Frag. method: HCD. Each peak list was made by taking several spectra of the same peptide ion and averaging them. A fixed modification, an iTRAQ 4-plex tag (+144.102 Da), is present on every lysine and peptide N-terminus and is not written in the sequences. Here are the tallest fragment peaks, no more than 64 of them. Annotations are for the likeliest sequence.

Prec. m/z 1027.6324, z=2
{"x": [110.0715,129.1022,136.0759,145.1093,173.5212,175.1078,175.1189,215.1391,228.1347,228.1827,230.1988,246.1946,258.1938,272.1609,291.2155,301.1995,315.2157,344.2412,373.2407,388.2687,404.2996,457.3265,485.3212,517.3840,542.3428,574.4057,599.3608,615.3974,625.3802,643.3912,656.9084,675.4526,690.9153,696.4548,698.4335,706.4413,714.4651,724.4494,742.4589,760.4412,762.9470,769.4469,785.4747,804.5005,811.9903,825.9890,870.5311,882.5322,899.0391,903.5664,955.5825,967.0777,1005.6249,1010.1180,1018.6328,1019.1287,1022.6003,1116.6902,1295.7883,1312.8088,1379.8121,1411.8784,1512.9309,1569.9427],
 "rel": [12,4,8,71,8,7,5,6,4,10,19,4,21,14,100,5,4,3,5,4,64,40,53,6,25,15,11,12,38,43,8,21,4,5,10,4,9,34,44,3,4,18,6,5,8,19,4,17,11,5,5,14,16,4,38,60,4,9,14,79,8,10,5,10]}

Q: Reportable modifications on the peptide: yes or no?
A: No, none to report.

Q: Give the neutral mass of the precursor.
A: 2053.250 Da, where the mass equals 2 times (m/z − 1.00728).

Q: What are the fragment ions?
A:
291.2155 y1
404.2996 y2
517.3840 y3
574.4057 y4
675.4526 y5
804.5005 y6
903.5664 y7
1116.6902 y9
1312.8088 y11
656.9084 y11++
1411.8784 y12
706.4413 y12++
1512.9309 y13
1569.9427 y14
785.4747 y14++
870.5311 y16++
899.0391 y17++
258.1938 b1
315.2157 b2
485.3212 b4
542.3428 b5
643.3912 b6
742.4589 b7
1379.8121 b13
769.4469 b15++
825.9890 b16++
882.5322 b17++
1295.7883 y11-NH3
625.3802 b6-H2O
724.4494 b7-H2O
760.4412 b15-H2O++
230.1988 a1
344.2412 a3
457.3265 a4
615.3974 a6
714.4651 a7
1018.6328 parent-H2O++
1019.1287 parent-NH3++
228.1347 internal-GGI
272.1609 internal-IGT
145.1093 tag ion

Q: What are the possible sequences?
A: IGGIGTVPVGRVETGILK
Chance of being right: 99%
Not ruled out: -